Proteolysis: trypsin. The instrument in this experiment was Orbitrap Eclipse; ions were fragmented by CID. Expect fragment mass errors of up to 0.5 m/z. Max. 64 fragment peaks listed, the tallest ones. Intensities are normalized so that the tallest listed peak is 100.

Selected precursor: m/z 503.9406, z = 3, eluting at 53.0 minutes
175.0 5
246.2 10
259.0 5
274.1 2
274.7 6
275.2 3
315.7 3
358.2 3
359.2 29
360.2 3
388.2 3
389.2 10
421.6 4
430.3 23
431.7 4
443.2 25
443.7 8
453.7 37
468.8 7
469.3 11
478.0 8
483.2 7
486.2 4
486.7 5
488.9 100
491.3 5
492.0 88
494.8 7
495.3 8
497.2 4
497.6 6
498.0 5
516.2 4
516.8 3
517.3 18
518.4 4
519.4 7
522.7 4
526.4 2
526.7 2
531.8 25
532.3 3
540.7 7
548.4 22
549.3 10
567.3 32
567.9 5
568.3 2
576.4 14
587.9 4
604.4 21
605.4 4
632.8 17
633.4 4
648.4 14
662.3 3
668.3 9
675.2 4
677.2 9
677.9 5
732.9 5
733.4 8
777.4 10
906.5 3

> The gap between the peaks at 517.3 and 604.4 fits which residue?
That is a gap of 87.1, so it matches serine (S) (residue mass 87.0).

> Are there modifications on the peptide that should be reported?
Reportable modification: yes; a TMTpro tag on the N-terminus.

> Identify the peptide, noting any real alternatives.
#1 [+304.2071]-LTEEESSAIAR - 99%

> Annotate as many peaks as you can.
453.7 b5^2; 567.3 b8-H2O^2; 359.2 y3; 531.8 b7-H2O^2; 430.3 y4; 604.4 y6; 517.3 y5; 632.8 b9^2; 648.4 b3; 576.4 b8^2; 246.2 y2; 777.4 b4; 668.3 b10^2; 733.4 y7; 519.4 b2; 175.0 y1; 491.3 a2; 431.7 y8^2; 605.4 y6 M+1; 518.4 y5 M+1; 360.2 y3 M+1; 906.5 b5

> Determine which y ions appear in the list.
y1, y2, y3, y4, y5, y6, y7 and y8.

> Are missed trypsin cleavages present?
There are none.

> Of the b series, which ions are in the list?
b2, b3, b4, b5, b8, b9 and b10.

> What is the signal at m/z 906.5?
It is b5 at m/z 906.5: the first 5 residues (LTEEE), charge 1+.